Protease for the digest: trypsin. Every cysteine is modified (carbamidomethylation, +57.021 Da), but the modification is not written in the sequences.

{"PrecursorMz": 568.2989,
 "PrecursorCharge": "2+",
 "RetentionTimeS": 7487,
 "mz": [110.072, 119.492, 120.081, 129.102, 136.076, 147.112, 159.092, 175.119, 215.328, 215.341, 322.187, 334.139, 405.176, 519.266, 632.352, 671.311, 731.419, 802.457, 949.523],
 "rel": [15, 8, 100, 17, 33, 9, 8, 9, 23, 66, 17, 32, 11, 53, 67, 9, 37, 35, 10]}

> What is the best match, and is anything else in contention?
ADFAVIGTWR
Est. probability: 99%
Alternative assignments: none in contention

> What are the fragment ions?
immonium F (120.08) | immonium W (159.09) | y1 (175.12) | b3 (334.14) | b4 (405.18) | y4 (519.27) | y5 (632.35) | y6 (731.42) | y7 (802.46) | y8 (949.52)